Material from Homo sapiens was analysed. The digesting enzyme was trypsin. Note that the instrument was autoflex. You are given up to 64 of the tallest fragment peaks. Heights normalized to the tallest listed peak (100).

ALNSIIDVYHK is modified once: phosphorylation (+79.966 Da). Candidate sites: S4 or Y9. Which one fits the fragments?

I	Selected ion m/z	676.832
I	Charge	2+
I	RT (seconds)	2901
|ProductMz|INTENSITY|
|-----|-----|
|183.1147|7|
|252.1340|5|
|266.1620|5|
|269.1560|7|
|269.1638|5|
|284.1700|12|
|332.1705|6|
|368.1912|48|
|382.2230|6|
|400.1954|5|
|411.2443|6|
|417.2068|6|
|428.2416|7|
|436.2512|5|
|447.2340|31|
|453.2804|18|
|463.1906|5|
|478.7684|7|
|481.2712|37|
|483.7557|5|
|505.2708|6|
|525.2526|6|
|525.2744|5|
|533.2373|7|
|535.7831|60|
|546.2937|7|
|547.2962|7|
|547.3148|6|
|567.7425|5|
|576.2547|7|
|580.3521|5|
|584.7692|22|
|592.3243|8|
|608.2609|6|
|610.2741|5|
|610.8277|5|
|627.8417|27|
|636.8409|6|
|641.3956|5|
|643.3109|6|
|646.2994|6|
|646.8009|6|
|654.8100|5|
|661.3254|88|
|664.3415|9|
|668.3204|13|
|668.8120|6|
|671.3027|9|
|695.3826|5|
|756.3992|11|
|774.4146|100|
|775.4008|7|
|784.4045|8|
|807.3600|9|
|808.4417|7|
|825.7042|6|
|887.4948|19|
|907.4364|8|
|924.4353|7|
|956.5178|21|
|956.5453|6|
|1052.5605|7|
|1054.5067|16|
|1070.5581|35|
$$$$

The ion evidence from y3 at 447.2340, y5 at 661.3254 and y6 at 774.4146 matches a modified S4 and not a modification on Y9. Position of the modification: S4. Written out: ALNS(+79.97)IIDVYHK.

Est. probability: 0.99
Assignments: y6 (774.4146), y5 (661.3254), y9-H3PO4++ (535.7831), b4-H3PO4 (368.1912), b5-H3PO4 (481.2712), y9-H3PO4 (1070.5581), y3 (447.2340), precursor-H3PO4++ (627.8417), y9++ (584.7692), y8-H3PO4 (956.5178), y7 (887.4948), precursor-NH3++ (668.3204), y2 (284.1700), y6-H2O (756.3992), b7 (807.3600), y10-H3PO4++ (592.3243), y4 (546.2937), y9-NH3++ (576.2547), b8-H3PO4 (808.4417), y5-H2O (643.3109), y2-H2O (266.1620), internal VYH (400.1954)